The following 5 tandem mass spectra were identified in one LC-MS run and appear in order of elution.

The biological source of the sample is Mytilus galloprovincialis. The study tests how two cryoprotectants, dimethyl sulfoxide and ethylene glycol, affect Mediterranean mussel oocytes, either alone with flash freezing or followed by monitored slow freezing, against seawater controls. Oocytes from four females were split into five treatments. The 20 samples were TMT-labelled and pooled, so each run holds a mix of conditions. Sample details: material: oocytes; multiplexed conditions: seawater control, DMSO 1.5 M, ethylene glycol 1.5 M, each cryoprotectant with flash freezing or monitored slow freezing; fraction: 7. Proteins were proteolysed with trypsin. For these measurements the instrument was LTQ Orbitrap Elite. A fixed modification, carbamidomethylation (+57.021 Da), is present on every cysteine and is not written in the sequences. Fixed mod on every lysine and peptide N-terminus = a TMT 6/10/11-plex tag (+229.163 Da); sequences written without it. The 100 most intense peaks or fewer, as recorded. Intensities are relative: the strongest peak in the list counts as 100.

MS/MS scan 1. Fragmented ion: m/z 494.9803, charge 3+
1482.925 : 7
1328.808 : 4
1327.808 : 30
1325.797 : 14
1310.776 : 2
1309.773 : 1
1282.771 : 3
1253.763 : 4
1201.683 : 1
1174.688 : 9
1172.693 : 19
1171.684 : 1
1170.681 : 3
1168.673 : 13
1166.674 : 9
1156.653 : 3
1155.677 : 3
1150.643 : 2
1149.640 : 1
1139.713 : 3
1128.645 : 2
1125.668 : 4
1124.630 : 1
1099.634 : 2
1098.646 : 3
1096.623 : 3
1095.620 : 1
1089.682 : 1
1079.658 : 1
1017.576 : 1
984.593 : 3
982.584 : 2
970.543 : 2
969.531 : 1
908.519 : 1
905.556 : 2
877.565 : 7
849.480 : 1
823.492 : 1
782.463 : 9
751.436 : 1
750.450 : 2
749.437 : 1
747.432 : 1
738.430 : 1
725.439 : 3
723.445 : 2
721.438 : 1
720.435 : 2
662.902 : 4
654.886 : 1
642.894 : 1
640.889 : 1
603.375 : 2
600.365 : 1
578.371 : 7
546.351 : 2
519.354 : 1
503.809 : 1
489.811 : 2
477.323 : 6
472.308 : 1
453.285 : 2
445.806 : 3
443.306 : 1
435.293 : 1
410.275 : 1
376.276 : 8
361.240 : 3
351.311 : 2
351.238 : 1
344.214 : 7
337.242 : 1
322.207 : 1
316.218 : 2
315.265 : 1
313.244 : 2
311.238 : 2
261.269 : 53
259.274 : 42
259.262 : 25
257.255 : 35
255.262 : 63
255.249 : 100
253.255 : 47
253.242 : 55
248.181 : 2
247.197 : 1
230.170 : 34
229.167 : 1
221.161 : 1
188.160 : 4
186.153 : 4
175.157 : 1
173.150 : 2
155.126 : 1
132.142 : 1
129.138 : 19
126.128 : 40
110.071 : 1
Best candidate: NKGFTTK
Match confidence: 90%
Other possibilities: none
Fragment matches: 126.128 tag reporter, 129.138 tag reporter, 230.170 cleaved tag, 316.218 a1, 344.214 b1, 351.238 b2(2+), 376.276 y1, 453.285 b4(2+), 477.323 y2, 503.809 b5(2+), 578.371 y3, 725.439 y4, 782.463 y5, 877.565 a4, 905.556 b4, 1139.713 y6, 1482.925 parent

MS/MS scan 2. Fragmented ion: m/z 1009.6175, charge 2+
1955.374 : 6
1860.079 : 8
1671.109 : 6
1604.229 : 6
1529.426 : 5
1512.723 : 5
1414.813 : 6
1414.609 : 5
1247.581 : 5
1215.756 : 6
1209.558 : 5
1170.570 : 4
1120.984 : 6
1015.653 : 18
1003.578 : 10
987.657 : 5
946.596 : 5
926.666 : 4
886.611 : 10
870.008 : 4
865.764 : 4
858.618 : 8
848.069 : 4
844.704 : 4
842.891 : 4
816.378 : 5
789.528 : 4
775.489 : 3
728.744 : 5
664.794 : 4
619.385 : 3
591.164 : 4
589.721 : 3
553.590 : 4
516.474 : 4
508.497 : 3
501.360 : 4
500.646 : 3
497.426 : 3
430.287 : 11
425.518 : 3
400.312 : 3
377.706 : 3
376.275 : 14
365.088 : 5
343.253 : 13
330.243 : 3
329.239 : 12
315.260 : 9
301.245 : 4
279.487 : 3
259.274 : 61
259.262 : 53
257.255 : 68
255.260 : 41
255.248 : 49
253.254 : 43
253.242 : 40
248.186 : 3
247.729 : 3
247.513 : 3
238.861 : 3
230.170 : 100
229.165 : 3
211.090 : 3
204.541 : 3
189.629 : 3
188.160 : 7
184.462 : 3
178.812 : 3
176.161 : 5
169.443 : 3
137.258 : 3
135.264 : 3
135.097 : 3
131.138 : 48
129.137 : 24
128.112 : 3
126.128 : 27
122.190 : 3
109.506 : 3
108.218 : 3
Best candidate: ISVKEPMQTGIK
Match confidence: 90%
Other possibilities: none
Fragment matches: 126.128 tag reporter, 129.137 tag reporter, 131.138 tag reporter, 230.170 cleaved tag, 315.260 a1, 343.253 b1, 376.275 y1, 430.287 b2, 501.360 a3, 775.489 y5, 858.618 a4, 886.611 b4, 987.657 a5, 1003.578 y7, 1015.653 b5

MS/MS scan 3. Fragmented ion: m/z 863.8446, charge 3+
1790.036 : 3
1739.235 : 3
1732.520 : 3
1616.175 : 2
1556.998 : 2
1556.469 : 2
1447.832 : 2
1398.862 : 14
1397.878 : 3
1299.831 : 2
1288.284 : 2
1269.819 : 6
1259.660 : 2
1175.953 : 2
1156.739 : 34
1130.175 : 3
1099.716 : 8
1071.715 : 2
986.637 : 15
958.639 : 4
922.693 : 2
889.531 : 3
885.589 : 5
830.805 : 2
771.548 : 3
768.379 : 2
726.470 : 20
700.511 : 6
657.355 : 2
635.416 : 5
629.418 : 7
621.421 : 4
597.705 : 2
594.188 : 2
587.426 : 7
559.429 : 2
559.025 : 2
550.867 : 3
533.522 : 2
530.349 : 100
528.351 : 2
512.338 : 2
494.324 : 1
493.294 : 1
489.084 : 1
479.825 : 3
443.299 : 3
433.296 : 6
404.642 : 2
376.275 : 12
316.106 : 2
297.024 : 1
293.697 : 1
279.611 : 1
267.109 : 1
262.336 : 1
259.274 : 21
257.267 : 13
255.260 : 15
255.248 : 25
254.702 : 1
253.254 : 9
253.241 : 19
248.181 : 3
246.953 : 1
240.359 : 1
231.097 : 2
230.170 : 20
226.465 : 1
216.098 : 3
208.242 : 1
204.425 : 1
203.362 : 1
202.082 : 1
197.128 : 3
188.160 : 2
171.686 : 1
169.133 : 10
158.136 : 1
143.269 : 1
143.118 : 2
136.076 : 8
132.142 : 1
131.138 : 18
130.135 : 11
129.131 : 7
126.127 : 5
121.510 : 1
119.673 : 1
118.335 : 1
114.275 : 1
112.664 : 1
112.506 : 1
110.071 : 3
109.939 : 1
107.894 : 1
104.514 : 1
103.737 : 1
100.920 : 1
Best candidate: KLANTLGIETNSYPVPGK
Match confidence: 99%
Other possibilities: none
Fragment matches: 126.127 tag reporter, 129.131 tag reporter, 130.135 tag reporter, 131.138 tag reporter, 132.142 tag reporter+i, 136.076 imm. Y, 169.133 int. PV-CO, 197.128 int. PV, 202.082 int. NS, 216.098 int. NT, 230.170 cleaved tag, 231.097 int. ET, 376.275 y1, 433.296 y2, 443.299 b4(2+), 512.338 y3-H2O, 530.349 y3, 559.429 a1, 587.426 b1, 629.418 y4, 635.416 b8(2+), 700.511 b2, 726.470 y5, 771.548 b3, 885.589 b4, 889.531 y6, 958.639 a5, 986.637 b5, 1099.716 b6, 1156.739 b7, 1269.819 b8, 1398.862 b9

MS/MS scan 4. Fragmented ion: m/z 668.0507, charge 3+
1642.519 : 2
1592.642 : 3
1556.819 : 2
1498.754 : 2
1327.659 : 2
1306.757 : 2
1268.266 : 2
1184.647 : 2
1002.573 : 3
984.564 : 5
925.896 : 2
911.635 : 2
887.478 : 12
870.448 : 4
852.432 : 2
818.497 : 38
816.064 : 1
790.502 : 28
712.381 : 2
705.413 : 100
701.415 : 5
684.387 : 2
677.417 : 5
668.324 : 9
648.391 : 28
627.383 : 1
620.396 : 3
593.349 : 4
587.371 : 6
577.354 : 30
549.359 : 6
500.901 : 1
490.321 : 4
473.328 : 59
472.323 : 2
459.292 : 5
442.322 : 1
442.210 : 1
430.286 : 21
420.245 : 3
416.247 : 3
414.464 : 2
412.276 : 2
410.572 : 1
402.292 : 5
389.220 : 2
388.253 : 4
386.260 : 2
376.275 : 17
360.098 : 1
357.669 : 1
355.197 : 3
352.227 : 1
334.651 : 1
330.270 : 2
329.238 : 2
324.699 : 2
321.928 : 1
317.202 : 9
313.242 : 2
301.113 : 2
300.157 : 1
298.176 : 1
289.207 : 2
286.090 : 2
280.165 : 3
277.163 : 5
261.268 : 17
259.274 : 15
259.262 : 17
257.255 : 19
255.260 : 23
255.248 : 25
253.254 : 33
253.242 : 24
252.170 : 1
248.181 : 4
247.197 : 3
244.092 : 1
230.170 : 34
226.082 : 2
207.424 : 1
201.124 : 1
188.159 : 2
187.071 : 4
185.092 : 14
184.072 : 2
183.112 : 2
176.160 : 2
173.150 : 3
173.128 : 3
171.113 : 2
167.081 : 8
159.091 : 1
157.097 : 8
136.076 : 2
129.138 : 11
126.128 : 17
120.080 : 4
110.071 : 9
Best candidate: SLFAGLPSIGENNPK
Match confidence: 99%
Other possibilities: none
Fragment matches: 120.080 imm. F, 126.128 tag reporter, 129.138 tag reporter, 157.097 int. PS-CO, 167.081 int. PS-H2O, 171.113 int. GL, 173.128 int. SI-CO, 183.112 int. SI-H2O, 185.092 int. PS, 187.071 int. GE, 201.124 int. SI, 226.082 int. EN-H2O, 230.170 cleaved tag, 244.092 int. EN, 280.165 int. LPS-H2O, 289.207 a1, 298.176 int. LPS, 300.157 int. IGE, 301.113 int. GEN, 317.202 b1, 355.197 int. GLPS, 376.275 y1, 389.220 int. LFAG, 402.292 a2, 412.276 b2-H2O, 430.286 b2, 473.328 y2, 549.359 a3, 577.354 b3, 587.371 y3, 620.396 a4, 648.391 b4, 677.417 a5, 684.387 y4-NH3, 701.415 y4, 705.413 b5, 790.502 a6, 818.497 b6, 870.448 y6-NH3, 887.478 y6, 984.564 b8-H2O, 1002.573 b8, 1184.647 y9

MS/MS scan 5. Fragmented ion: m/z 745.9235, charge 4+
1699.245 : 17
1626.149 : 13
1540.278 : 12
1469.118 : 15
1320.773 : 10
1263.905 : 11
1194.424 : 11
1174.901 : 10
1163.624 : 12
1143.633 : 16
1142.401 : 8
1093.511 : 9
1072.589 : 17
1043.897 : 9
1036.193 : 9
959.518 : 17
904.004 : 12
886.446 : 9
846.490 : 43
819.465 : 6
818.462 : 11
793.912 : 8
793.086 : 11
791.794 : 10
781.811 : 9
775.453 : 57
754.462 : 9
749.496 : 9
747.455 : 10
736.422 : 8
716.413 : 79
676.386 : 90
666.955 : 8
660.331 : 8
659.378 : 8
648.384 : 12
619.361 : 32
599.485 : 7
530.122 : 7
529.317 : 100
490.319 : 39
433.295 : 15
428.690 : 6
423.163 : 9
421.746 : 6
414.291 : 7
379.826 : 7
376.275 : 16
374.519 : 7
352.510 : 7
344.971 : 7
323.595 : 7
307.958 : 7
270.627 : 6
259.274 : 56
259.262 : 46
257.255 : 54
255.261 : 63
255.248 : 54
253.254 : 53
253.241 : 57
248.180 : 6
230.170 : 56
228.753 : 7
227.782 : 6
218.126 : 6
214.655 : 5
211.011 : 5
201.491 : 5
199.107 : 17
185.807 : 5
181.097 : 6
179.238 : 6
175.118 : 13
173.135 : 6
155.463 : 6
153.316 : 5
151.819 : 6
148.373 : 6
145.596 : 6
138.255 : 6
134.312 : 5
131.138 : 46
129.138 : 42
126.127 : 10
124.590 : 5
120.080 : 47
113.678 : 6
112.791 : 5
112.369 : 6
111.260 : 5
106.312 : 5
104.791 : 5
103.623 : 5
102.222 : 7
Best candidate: ALDFVAPGNGKFELVFTPEGGK
Match confidence: 90%
Other possibilities: none
Fragment matches: 120.080 imm. F, 126.127 tag reporter, 129.138 tag reporter, 131.138 tag reporter, 230.170 cleaved tag, 376.275 y1, 414.291 b2, 433.295 y2, 490.319 y3, 529.317 b3, 619.361 y4, 676.386 b4, 716.413 y5, 747.455 a5, 775.453 b5, 846.490 b6